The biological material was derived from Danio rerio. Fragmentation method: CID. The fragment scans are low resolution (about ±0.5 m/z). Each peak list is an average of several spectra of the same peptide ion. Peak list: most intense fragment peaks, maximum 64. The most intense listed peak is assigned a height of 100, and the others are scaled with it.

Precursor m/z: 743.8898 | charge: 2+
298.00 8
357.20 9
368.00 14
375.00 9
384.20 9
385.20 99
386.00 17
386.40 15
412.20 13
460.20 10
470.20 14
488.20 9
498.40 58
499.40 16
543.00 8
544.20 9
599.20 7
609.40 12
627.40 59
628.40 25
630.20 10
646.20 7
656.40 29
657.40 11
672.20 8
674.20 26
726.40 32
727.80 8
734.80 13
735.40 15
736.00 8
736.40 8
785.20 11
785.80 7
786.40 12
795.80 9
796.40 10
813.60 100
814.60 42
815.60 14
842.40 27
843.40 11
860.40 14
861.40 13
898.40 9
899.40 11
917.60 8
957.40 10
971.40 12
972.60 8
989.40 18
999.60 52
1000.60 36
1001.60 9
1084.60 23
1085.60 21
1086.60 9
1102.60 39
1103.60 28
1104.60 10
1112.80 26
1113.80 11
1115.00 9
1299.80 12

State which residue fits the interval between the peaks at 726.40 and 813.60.
Delta = 87.20; match: serine (S) (residue mass 87.03).

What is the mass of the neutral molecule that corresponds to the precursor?
It is 1485.765 Da, since (m/z − 1.00728) × 2 gives that value.

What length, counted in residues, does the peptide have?
Peptide length = 13 residues.

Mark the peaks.
y3 +PLR at 385.20; y4 +I at 498.40; y5 +E at 627.40; y6 +V at 726.40; y7 +S at 813.60; y8 +W at 999.60; y9 +L at 1112.80; b4 at 375.00; b5 +L at 488.20; b6 +W at 674.20; b8 +SV at 860.40; b9 +E at 989.40; b10 +I at 1102.60; y5-H2O at 609.40; y7-NH3 at 796.40; b4-H2O at 357.20; b5-H2O at 470.20; b6-H2O at 656.40; b8-H2O at 842.40; b9-H2O at 971.40; b10-H2O at 1084.60; a5 at 460.20; a6 at 646.20; prec-H2O++ at 734.80; y4 M+1 at 499.40; y5 M+1 at 628.40; b6-H2O M+1 at 657.40; y7 M+1 at 814.60; b8-H2O M+1 at 843.40; b9-H2O M+1 at 972.60; y8 M+1 at 1000.60; b10 M+1 at 1103.60; y9 M+1 at 1113.80

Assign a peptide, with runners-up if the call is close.
MGGELWSVEIPLR
Confidence in the match: 0.99
Other candidates: none close